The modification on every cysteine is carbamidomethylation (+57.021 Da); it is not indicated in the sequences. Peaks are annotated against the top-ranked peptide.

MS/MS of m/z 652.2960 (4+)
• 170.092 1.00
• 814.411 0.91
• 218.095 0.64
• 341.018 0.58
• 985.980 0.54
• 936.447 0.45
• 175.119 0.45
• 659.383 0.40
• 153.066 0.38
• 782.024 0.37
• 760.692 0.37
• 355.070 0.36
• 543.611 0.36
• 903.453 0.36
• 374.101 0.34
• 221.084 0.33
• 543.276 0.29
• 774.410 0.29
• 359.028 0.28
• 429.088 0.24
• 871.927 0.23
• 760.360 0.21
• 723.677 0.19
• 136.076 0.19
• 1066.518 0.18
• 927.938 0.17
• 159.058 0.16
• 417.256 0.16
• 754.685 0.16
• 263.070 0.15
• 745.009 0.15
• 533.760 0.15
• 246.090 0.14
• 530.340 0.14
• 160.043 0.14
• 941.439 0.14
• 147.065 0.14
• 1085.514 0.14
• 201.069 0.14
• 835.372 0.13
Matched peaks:
- y1 +R, 175.119
- y3 +NK, 417.256
- y4 +I, 530.340
- y5 +E, 659.383
- y6 +D, 774.410
- y7 +E, 903.453
- y8 +Y, 1066.518
- y8 2+, 533.760
- y12 2+, 814.411
- y12 3+, 543.276
- y13 2+ +D, 871.927
- y14 2+ +E, 936.447
- y15 2+ +V, 985.980
- y17 3+ +DM(ox), 745.009
- b2 +NM, 246.090
- y14-NH3 2+, 927.938
- a2, 218.095
- int. DM(ox), 263.070
- immonium Y, 136.076
- y12 3+ isotope, 543.611
Top hit: NMQDM(ox)VEDYRNKYEDEINKR, 95%
Calculated mass: 2605.1537 Da
Precursor mass error: +0.5 ppm
Bond coverage: 13 of 19
Precursor neutral mass: 2605.155 Da
Order not fixed by the main ion series: N1-M2, D4-M5, Y9-K12, N18-K19

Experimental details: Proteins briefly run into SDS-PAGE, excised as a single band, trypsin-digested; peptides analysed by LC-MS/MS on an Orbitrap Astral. Sample conditions: material: biological traces on historical clothing; extract: SDS-PAGE single band, trypsin digest. The digesting enzyme was trypsin. The data come from Orbitrap Astral.